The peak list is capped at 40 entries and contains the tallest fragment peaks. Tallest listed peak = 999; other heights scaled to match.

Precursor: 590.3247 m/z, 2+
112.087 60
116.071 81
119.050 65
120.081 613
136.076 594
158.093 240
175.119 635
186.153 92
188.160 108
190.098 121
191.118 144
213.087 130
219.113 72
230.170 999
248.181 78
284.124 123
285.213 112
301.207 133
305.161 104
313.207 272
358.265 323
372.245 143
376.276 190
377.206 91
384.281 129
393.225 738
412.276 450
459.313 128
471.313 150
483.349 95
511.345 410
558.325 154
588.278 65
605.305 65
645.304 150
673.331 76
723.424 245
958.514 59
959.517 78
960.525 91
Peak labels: 112.087 [immonium R-NH3], 120.081 [immonium F], 158.093 [y1-NH3], 175.119 [y1], 230.170 [whole tag], 284.124 [int. PDA], 305.161 [y2-NH3], 377.206 [b1], 393.225 [y3], 412.276 [b2-CH4SO], 511.345 [b3-CH4SO], 558.325 [parent-CH4SO++], 588.278 [y5-NH3], 605.305 [y5], 723.424 [b5-CH4SO]
Best hit: (+229.16)-M(+15.99)VVPDAFR (99%)
Mods: a TMT 6/10/11-plex tag on the N-terminus and oxidation on M1; Chemical formula: C50[13C]4H87N12[15N]O14S; Precursor error: +2.4 ppm; Bonds covered: 4 of 7; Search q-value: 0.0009

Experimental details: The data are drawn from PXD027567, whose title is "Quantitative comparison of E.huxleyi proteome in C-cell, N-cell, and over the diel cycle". The sample was obtained from Emiliania huxleyi. Enzymatic digestion was performed using trypsin. Note that the data were acquired on Q Exactive HF with HCD fragmentation.